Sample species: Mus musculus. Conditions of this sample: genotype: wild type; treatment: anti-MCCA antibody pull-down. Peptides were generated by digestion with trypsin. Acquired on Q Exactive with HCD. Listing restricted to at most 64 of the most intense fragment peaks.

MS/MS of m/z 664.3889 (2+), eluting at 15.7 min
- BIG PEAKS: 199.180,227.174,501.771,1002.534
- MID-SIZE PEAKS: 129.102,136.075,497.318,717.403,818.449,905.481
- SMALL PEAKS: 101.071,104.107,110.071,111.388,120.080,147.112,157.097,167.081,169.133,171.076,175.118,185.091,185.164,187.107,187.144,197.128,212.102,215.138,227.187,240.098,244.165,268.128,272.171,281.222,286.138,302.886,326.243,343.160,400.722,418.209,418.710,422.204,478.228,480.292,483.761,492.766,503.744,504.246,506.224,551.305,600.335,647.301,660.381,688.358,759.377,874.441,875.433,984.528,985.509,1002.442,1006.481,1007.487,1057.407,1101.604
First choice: ILVPSTGYPRPK (99%)
Molecular formula: C62H102N16O16
Error: -2.1 ppm
Bonds covered: 9 of 11
Fragment matches:
129.102: y1-H2O
136.075: immonium Y
147.112: y1
157.097: internal PS-CO
167.081: internal PS-H2O
169.133: internal VP-CO
185.091: internal PS
197.128: internal VP
199.180: a2
227.174: b2
244.165: y2
268.128: internal PST-H2O
286.138: internal PST
326.243: b3
343.160: internal PSTG
400.722: y7-H2O++
480.292: y4-NH3
492.766: y9-H2O++
497.318: y4
501.771: y9++
506.224: internal PSTGY
551.305: y10++
660.381: y5
717.403: y6
818.449: y7
905.481: y8
984.528: y9-H2O
985.509: y9-NH3
1002.534: y9
1101.604: y10